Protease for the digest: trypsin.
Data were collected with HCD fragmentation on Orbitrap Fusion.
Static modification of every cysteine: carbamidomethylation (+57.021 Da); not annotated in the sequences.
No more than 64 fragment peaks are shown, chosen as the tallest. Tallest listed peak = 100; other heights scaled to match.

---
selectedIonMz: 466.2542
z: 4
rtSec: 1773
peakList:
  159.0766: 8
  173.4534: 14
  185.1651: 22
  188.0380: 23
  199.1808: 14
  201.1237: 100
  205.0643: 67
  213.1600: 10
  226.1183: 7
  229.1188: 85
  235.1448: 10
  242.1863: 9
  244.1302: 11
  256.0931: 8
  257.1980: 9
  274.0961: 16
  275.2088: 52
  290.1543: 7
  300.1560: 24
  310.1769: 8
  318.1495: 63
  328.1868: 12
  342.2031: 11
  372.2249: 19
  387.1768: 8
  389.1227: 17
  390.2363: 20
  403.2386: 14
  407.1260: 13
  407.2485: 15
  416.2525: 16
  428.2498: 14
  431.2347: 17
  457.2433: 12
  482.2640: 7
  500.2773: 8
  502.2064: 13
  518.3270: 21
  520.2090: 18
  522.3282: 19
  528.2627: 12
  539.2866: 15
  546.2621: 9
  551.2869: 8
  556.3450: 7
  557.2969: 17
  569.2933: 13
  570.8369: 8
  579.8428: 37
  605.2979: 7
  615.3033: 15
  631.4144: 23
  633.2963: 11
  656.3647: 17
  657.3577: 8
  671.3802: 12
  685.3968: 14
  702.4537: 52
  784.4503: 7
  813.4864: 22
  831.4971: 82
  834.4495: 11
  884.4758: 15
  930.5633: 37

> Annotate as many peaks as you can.
y2 +KK (275.2088); y3 +D (390.2363); y4 +K (518.3270); y5 +L (631.4144); y6 +A (702.4537); y7 +E (831.4971); y7 2+ (416.2525); y8 +V (930.5633); y9 2+ +L (522.3282); y10 2+ +D (579.8428); b2 +GM(+15.99) (205.0643); b3 +L (318.1495); b4 +I (431.2347); b5 +D (546.2621); b6 +S (633.2963); y2-H2O (257.1980); y3-H2O (372.2249); y7-H2O (813.4864); y7-H2O 2+ (407.2485); y10-H2O 2+ (570.8369); b5-CH4SO (482.2640); b6-CH4SO (569.2933); a3 (290.1543); a4 (403.2386); a6 (605.2979); internal SA (159.0766); internal LV-CO (185.1651); internal ID-CO (201.1237); internal LV (213.1600); internal ID (229.1188); internal LK (242.1863); internal KD (244.1302); internal ADL (300.1560); internal DLV (328.1868); internal LID (342.2031); internal ALKD (428.2498)

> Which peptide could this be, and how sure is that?
GM(+15.99)LIDSADLVEALKDKK (99%)

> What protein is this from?
2-hydroxyacid dehydrogenase (CJ209_03260, A0A133P5Z4), residues 238 to 254.

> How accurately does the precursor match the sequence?
The computed m/z is 466.2539; the error is therefore +0.6 ppm.

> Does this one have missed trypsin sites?
Missed cleavage count: 2; located after K14 and K16.